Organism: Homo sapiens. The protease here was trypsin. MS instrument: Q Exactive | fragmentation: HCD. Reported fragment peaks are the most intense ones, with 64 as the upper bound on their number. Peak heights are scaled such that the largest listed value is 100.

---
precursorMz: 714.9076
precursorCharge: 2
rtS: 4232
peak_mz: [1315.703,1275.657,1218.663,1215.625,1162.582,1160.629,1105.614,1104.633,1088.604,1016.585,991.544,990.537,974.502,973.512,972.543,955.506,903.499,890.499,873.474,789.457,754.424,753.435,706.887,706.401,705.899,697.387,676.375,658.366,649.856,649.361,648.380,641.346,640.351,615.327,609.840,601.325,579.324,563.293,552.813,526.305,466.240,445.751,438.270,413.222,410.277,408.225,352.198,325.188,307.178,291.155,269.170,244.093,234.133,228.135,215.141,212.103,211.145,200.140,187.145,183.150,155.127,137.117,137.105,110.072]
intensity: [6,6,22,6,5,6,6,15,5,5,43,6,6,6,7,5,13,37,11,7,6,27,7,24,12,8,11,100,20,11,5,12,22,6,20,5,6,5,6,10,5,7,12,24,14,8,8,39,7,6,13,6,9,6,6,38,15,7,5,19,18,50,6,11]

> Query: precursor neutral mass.
The expression (m/z − 1.00728) × 2 evaluates to 1427.801 Da.

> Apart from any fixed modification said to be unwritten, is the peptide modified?
Yes, it carries a heavy SILAC label on K13.

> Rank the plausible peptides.
1) LPNLTHLNLSGNK[+8.0142]: 0.99

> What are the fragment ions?
155.127 [y1] | 269.170 [y2] | 413.222 [y4] | 526.305 [y5] | 640.351 [y6] | 753.435 [y7] | 890.499 [y8] | 445.751 [y8^2] | 991.544 [y9] | 1104.633 [y10] | 552.813 [y10^2] | 1218.663 [y11] | 609.840 [y11^2] | 1315.703 [y12] | 658.366 [y12^2] | 211.145 [b2] | 325.188 [b3] | 438.270 [b4] | 676.375 [b6] | 789.457 [b7] | 903.499 [b8] | 1016.585 [b9] | 1160.629 [b11] | 137.117 [y1-H2O] | 873.474 [y8-NH3] | 973.512 [y9-H2O] | 974.502 [y9-NH3] | 601.325 [y11-NH3^2] | 649.361 [y12-H2O^2] | 649.856 [y12-NH3^2] | 307.178 [b3-H2O] | 183.150 [a2] | 410.277 [a4] | 648.380 [a6] | 705.899 [precursor-H2O^2] | 706.401 [precursor-NH3^2] | 187.145 [int LT-CO] | 200.140 [int NL-CO] | 212.103 [int PN] | 215.141 [int LT] | 228.135 [int NL] | 352.198 [int LTH] | 466.240 [int NLTH] | 563.293 [int PNLTH] | 110.072 [imm. H]

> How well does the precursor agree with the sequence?
m/z calculated: 714.9061. Resulting error: +2.1 ppm.

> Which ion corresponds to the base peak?
At m/z 658.366: y12^2, corresponding to the last 12 residues (PNLTHLNLSGNK), charge 2+.

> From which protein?
Acidic leucine-rich nuclear phosphoprotein 32 family member B (ANP32B, Q92688), residues 87 to 99.